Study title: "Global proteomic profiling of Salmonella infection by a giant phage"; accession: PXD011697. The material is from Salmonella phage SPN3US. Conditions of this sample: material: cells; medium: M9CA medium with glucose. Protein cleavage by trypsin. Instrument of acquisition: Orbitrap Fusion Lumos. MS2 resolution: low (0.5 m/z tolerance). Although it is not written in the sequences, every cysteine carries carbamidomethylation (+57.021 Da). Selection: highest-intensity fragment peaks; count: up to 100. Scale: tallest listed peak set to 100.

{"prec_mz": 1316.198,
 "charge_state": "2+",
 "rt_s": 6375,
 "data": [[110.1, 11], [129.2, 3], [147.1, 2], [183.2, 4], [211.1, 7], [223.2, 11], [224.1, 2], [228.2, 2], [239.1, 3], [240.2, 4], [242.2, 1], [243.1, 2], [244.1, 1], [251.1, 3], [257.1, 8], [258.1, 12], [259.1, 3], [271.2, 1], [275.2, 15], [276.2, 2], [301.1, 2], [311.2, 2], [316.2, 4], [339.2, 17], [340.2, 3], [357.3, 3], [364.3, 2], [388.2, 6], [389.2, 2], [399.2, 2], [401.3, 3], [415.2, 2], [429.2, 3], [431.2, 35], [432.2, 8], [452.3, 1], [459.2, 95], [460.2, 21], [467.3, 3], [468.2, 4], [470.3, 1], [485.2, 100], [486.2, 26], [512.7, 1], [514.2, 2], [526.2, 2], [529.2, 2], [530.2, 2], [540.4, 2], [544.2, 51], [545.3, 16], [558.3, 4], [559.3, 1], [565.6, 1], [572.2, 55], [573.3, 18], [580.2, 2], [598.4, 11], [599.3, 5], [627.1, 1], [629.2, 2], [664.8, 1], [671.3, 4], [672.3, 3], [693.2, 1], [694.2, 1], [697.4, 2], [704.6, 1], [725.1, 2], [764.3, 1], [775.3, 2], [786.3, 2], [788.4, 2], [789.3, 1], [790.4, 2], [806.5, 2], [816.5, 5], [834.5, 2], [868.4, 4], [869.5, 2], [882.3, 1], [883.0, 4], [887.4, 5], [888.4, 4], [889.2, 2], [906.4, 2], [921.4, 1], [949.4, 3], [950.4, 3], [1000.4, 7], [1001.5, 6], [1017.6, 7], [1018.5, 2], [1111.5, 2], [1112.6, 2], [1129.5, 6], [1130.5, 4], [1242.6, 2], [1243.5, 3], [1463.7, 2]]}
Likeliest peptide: [-17.0265]-QPLHIPFAIELYDNEGNVIPLQK
Certainty: 99%
Other candidates: -
Modified residues: cyclisation to pyroglutamate on the N-terminus
Formula: C123H187N29O35
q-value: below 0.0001
Neutral mass: 2630.381 Da
Stretches of unproven order: Q1-H4, P6-A8, Y12-E15, G16-N17, Q22-K23
Fragment assignments: {"imm H": 110.1, "y(2)-H2O": 257.1, "y(2)-NH3": 258.1, "y(2)": 275.2, "y(3)": 388.2, "y(3) M+1": 389.2, "a(4)": 431.2, "b(4)": 459.2, "b(4) M+1": 460.2, "y(4)-H2O": 467.3, "y(4)-NH3": 468.2, "y(4)": 485.2, "y(4) M+1": 486.2, "a(5)": 544.2, "b(5)": 572.2, "b(5) M+1": 573.3, "y(5)-H2O": 580.2, "y(5)": 598.4, "y(5) M+1": 599.3, "y(6)": 697.4, "a(7)": 788.4, "y(8)": 868.4, "b(8)": 887.4, "b(9)": 1000.4, "b(9) M+1": 1001.5, "b(10)": 1129.5, "b(10) M+1": 1130.5, "b(11)": 1242.6}